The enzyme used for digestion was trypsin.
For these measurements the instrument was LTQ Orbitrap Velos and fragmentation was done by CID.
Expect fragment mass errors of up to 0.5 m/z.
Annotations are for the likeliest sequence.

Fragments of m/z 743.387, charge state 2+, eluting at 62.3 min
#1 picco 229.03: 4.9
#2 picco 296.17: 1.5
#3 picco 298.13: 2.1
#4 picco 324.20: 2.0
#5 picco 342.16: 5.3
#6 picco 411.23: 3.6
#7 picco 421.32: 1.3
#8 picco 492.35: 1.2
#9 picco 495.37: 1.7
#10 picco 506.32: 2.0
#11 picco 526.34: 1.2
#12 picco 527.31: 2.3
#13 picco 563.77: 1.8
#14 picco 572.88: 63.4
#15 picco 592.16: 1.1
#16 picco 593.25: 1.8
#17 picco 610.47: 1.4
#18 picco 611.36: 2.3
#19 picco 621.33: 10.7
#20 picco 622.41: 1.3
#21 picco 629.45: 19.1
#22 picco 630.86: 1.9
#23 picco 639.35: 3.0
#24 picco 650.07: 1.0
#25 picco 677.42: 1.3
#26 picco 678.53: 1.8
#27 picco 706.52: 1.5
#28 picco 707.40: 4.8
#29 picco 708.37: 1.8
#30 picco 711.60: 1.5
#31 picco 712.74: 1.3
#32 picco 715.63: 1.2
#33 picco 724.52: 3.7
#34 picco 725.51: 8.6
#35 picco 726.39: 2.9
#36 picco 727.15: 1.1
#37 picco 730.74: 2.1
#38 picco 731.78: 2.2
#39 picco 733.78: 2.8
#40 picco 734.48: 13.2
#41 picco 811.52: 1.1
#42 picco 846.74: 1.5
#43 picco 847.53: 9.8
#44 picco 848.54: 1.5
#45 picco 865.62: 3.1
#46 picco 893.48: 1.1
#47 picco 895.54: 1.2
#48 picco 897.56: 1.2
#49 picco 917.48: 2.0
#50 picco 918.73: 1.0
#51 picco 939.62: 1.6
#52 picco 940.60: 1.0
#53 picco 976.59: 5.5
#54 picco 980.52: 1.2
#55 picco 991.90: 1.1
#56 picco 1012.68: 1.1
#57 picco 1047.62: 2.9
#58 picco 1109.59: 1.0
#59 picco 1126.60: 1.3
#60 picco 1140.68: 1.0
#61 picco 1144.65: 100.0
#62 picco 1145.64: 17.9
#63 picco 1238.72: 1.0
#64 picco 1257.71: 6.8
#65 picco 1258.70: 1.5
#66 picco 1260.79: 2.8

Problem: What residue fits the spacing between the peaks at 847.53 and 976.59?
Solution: Observed difference: 129.06. Matching residue: glutamate (E). Residue mass: 129.04.

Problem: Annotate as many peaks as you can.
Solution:
  324.20 b3-H2O+
  342.16 b3+
  411.23 a4+
  572.88 y10++
  611.36 a6+
  621.33 y5+
  622.41 y5+ M+1
  629.45 y11++
  639.35 b6+
  724.52 a7+
  847.53 y7+
  848.54 y7+ M+1
  865.62 b8+
  976.59 y8+
  1047.62 y9+
  1144.65 y10+
  1145.64 y10+ M+1
  1257.71 y11+
  1258.70 y11+ M+1

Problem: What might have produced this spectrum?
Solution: EVIPAELLDEETK
Est. probability: 0.99
Also possible: -